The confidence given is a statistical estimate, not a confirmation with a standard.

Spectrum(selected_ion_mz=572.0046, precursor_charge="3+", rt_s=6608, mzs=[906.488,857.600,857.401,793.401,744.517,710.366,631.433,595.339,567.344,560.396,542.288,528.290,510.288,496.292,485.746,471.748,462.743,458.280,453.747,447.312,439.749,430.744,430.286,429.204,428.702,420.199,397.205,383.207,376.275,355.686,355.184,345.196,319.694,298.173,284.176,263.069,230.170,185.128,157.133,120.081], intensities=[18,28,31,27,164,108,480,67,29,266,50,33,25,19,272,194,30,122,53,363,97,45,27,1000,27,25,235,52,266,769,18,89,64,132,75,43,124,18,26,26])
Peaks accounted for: y1 376.275, y2 447.312, y3 560.396, y4 631.433, y5 744.517, y6 857.600, b1 345.196, b2 458.280, b3 595.339, b3^2 298.173, b4 710.366, b4^2 355.686, b5 857.401, b5^2 429.204, b6^2 485.746, b7^2 542.288, b5-64 793.401, b5-18^2 420.199, b6-64 906.488, a2 430.286, a3 567.344, int LA-28 157.133, int LA 185.128, int DM[Oxidation] 263.069, tag ion 230.170
Match: [TMT6plex]-DLHDM[Oxidation]LLALAK[TMT6plex]
Confidence: 0.99
PTMs: a TMT 6/10/11-plex tag on the N-terminus, oxidation on M5 and a TMT 6/10/11-plex tag on K11 | Molecular formula: C71[13C]8H134N16[15N]2O21S | Monoisotopic mass: 1712.9901 Da | Precursor error: +1.1 ppm | Intensity explained: 82% | Backbone bonds with an ion: 10 of 10 | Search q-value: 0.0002 | Protein: Rhea, isoform B (rhea, Q9VSL8) | Position in protein: 681-691 | Taxon: Drosophila melanogaster | Residues whose order the peaks leave open: none

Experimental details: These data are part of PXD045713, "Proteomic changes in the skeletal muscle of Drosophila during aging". Derived from Drosophila melanogaster. Sample details: run type: fraction series; strain: w1118; material: thorax (skeletal muscle), male; mixed conditions: age 1 week and 8 weeks; fraction: 9. Peptides were produced with trypsin as the protease. The instrument in this experiment was Orbitrap Fusion; ions were fragmented by HCD.